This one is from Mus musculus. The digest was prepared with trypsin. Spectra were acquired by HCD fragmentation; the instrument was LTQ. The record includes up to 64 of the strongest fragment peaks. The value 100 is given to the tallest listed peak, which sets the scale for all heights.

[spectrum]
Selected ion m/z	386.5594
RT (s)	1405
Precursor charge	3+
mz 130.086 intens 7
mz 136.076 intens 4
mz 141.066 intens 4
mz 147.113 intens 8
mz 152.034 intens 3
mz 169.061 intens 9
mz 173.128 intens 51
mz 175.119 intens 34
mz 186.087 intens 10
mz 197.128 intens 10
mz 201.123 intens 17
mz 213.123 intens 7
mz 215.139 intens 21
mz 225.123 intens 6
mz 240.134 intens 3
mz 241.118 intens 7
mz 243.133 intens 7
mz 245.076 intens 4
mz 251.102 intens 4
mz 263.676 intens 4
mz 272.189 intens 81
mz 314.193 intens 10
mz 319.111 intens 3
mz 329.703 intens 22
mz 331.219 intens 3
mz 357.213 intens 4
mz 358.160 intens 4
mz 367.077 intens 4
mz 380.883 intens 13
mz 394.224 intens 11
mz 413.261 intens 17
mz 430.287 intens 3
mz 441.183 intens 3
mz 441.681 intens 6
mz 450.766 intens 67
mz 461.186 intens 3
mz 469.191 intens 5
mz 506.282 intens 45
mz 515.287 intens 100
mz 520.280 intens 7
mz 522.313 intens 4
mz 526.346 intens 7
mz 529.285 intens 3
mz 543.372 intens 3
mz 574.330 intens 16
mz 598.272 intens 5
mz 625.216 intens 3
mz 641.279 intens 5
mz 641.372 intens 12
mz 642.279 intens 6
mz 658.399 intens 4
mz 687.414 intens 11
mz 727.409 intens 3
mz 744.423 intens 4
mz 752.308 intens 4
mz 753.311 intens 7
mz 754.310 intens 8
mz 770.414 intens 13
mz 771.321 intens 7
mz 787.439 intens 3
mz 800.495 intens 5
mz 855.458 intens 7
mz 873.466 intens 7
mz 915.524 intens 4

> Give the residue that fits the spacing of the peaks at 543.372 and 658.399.
The spacing of 115.027 matches aspartate (D), whose residue mass is 115.027.

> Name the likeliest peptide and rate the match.
KELEDLVRR
Confidence in the match: confident, 99%

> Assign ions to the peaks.
y1 (175.12) | int(EL-28) (215.14) | int(EL-18) (225.12) | b2-18 (240.13) | b2-17 (241.12) | int(EL) (243.13) | int(ED) (245.08) | y4-17^2 (263.68) | y4^2 (272.19) | y2-17 (314.19) | y5^2 (329.70) | y2 (331.22) | int(LED) (358.16) | p-17^3 (380.88) | y6^2 (394.22) | y3-17 (413.26) | y3 (430.29) | y7^2 (450.77) | y8-18^2 (506.28) | y8^2 (515.29) | y4-17 (526.35) | y4 (543.37) | b5-17 (598.27) | y5-17 (641.37) | y5 (658.40) | y6-17 (770.41) | y6 (787.44)